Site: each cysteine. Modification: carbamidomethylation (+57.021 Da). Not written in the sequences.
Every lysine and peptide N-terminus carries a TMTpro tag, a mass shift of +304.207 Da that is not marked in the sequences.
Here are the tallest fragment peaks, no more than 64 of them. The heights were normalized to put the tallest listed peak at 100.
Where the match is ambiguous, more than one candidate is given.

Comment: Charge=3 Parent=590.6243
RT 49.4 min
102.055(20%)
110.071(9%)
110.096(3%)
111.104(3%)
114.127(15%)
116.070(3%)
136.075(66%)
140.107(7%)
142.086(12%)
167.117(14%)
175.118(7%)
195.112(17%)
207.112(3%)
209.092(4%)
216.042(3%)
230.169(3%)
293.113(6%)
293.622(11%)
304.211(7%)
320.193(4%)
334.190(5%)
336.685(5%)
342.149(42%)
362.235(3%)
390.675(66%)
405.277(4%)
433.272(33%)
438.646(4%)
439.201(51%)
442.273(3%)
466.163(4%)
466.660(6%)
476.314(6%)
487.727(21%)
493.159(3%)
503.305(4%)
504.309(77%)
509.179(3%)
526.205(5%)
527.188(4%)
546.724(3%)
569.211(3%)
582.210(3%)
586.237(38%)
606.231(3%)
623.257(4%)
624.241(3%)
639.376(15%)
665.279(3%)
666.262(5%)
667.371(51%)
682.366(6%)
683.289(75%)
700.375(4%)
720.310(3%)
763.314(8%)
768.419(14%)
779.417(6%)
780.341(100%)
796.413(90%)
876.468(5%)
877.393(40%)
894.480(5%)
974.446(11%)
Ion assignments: 175.12 (y1); 586.24 (y4); 293.62 (y4^2+); 683.29 (y5); 342.15 (y5^2+); 780.34 (y6); 390.68 (y6^2+); 877.39 (y7); 439.20 (y7^2+); 974.45 (y8); 487.73 (y8^2+); 433.27 (b1); 504.31 (b2); 667.37 (b3); 796.41 (b4); 569.21 (y4-17); 666.26 (y5-17); 763.31 (y6-17); 405.28 (a1); 476.31 (a2); 639.38 (a3); 768.42 (a4); 167.12 (int(PP-28)); 195.11 (int(PP)); 293.11 (int(YE)); 509.18 (int(PPAY(+79.97))); 606.23 (int(PPPAY(+79.97))); 102.06 (Imm-E); 136.08 (Imm-Y); 216.04 (Imm-Y(ph))
Putative peptide: QAYEPPPPPAY(+79.97)R
Confidence: secure
Chemical formula: C73[13C]7H118N17[15N]2O24P
Intensity explained: 85%
Backbone bonds with an ion: 9 of 11
Protein: Thyroid receptor-interacting protein 6 (TRIP6, Q15654)
Location: 121-132
Organism: Homo sapiens
Residues whose order the peaks leave open: P9-Y11

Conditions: The sample was obtained from Homo sapiens. Sample conditions: strain: Panc 04.03; material: pancreatic cancer cells. Proteins were cut into peptides with trypsin. Setup: Orbitrap Exploris 480, HCD.